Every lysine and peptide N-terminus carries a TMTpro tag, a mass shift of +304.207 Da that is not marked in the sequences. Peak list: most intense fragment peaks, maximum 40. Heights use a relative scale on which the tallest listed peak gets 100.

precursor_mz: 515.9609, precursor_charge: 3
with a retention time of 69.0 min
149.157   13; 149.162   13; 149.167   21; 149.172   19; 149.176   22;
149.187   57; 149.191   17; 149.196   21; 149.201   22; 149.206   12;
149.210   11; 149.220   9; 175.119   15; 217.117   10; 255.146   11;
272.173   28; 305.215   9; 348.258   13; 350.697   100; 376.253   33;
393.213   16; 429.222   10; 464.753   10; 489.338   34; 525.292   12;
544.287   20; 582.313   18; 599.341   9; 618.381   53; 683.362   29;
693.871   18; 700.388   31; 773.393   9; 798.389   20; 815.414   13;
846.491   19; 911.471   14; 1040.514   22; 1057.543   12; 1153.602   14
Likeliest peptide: AIELDTGNRPR [firm]
PTMs: only the fixed ones
Calculated monoisotopic mass: 1544.8595 Da
Observed mass: 1544.861 Da
Assigned peaks: y(1) 175.119, y(2) 272.173, y(5) 599.341, y(6) 700.388, y(6)(2+) 350.697, y(7) 815.414, y(8)(2+) 464.753, y(9) 1057.543, b(1) 376.253, b(2) 489.338, b(3) 618.381, b(5) 846.491, y(2)-NH3 255.146, y(4)-NH3 525.292, y(5)-NH3 582.313, y(6)-NH3 683.362, y(7)-NH3 798.389, y(8)-NH3 911.471, y(9)-NH3 1040.514, y(10)-NH3 1153.602, a(1) 348.258, int. TGNR 429.222, intact tag 305.215

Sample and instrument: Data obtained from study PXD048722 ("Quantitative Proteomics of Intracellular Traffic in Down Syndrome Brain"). This sample is of Mus musculus origin. The study asks whether chronic fluoxetine treatment in young adulthood changes the synaptic proteome of the cerebral cortex in the Ts65Dn Down syndrome mouse model compared with euploid littermates. Male trisomic and euploid mice received fluoxetine or water from 28 to 88 days of age (4 per group), and synaptic fractions were compared by multiplexed quantitative proteomics. Sample details: strain: Ts65Dn x B6C3F1 offspring; material: cerebral cortex synaptic fraction; extract: Triton-insoluble synaptic fraction. Digestion protease: trypsin. Instrument for these spectra: Orbitrap Fusion.